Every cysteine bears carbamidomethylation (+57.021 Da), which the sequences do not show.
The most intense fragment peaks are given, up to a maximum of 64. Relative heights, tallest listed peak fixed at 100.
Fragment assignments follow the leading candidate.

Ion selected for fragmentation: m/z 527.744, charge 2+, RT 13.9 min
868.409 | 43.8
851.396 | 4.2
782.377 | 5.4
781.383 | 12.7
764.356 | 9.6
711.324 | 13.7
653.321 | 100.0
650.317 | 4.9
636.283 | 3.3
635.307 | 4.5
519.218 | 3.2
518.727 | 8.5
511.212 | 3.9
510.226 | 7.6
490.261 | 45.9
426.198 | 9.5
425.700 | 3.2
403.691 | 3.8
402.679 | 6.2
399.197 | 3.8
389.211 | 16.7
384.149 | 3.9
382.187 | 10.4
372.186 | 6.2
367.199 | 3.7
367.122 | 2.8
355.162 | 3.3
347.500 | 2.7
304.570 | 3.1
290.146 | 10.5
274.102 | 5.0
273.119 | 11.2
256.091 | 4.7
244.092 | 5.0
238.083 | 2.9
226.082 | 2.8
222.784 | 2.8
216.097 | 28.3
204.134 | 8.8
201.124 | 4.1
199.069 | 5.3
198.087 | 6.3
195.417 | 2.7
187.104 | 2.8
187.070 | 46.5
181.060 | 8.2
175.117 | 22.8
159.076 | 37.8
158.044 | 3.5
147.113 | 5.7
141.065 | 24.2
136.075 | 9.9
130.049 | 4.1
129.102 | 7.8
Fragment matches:
175.12,y1 +R
290.15,y2 +D
389.21,y3 +V
490.26,y4 +T
653.32,y5 +Y
781.38,y6 +Q
868.41,y7 +S
187.07,b2 +GE
274.10,b3 +S
273.12,y2-NH3
372.19,y3-NH3
635.31,y5-H2O
764.36,y6-NH3
382.19,y6-H2O++
851.40,y7-NH3
425.70,y7-H2O++
426.20,y7-NH3++
256.09,b3-H2O
384.15,b4-H2O
159.08,a2
518.73,precursor-H2O++
519.22,precursor-NH3++
198.09,internal-SQ-H2O
201.12,internal-TV
216.10,internal-SQ
136.08,immonium Y
Possible sequences: {"GESQYTVDR": 0.99}
Mods: none
Molecular formula: C43H67N13O18
Order not shown by the fragments: G1-E2

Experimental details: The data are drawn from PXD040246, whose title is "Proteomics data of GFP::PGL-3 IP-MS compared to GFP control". The sample analysed here came from Caenorhabditis elegans. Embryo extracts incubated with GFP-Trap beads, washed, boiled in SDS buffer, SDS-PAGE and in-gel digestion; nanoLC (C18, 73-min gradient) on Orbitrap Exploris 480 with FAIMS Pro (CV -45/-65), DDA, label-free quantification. Sample conditions: material: embryos; treatment: heat stress (26 °C); extract: GFP-Trap immunoprecipitation. The proteins had been digested by trypsin. The instrument was Orbitrap Exploris 480, and the fragmentation method was HCD.